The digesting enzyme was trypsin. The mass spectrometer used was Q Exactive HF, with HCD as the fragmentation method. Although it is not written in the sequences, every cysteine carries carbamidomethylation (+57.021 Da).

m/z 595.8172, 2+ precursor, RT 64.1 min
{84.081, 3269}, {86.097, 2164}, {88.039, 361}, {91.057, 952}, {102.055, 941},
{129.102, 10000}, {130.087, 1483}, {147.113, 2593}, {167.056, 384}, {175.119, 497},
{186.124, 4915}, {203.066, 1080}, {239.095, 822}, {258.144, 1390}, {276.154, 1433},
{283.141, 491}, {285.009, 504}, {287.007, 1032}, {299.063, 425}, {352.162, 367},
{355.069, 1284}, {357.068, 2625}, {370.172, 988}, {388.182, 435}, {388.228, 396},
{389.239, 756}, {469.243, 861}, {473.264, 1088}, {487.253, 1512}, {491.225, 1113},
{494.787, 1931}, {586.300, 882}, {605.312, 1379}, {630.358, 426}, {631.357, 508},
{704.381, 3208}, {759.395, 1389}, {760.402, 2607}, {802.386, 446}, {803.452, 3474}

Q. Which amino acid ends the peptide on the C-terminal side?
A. Lysine, K.

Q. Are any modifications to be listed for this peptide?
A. Negative.

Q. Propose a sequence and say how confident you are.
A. SDGKVVSEIEK (confident)

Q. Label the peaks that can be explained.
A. 84.081 imm. K-NH3, 86.097 imm. L/I, 88.039 imm. D, 102.055 imm. E, 129.102 y1-H2O, 130.087 y1-NH3, 147.113 y1, 186.124 internal-GK, 203.066 b2, 258.144 y2-H2O, 276.154 y2, 370.172 b4-H2O, 388.182 b4, 389.239 y3, 469.243 b5-H2O, 487.253 b5, 494.787 y9 2+, 605.312 y5, 704.381 y6, 802.386 b8, 803.452 y7

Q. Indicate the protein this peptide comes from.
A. Small ribosomal subunit protein eS7 (rps-7, Q23312), residues 11 to 21.

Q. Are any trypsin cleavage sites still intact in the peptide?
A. Yes; the enzyme missed 1, after K4.

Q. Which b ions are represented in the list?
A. b2, b4, b5 and b8.